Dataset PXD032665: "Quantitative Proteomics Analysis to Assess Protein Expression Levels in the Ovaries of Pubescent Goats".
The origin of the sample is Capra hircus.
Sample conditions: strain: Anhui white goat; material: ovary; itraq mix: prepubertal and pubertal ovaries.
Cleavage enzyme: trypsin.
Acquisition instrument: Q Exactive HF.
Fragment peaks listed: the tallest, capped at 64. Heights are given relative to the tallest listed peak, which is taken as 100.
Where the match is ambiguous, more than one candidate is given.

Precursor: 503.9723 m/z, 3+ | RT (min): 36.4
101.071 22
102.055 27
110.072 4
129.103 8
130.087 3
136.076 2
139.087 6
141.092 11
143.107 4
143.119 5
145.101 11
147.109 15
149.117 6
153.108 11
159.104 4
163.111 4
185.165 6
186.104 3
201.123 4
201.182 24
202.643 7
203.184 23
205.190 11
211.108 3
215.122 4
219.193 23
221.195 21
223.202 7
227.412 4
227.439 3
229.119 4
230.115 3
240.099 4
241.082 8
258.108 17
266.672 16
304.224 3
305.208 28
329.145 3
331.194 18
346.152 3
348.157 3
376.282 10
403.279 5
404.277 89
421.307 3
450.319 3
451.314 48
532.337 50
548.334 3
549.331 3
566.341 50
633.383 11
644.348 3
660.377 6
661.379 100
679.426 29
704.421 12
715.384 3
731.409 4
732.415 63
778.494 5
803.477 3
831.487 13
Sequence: [iTRAQ8plex]-VQEAVLDK[iTRAQ8plex], very high, 99%
Modified residues: an iTRAQ 8-plex tag on the N-terminus and an iTRAQ 8-plex tag on K8
Elemental formula: C53[13C]14H116N16[15N]2O20
Theoretical neutral mass: 1508.9024 Da
Mass error: -4.8 ppm
Measured neutral mass: 1508.895 Da
Order not shown by the fragments: none
Ion assignments: 661.379: b3, 404.277: b1, 732.415: b4, 532.337: b2, 566.341: y2, 451.314: y1, 679.426: y3, 102.055: imm. E, 101.071: imm. Q, 258.108: internal-QE, 831.487: b5, 704.421: a4, 633.383: a3, 376.282: a1, 778.494: y4, 240.099: internal-QE-H2O, 201.123: internal-LD-CO, 229.119: internal-LD, 644.348: b3-NH3, 548.334: y2-H2O, 329.145: internal-QEA, 715.384: b4-NH3, 230.115: internal-QE-CO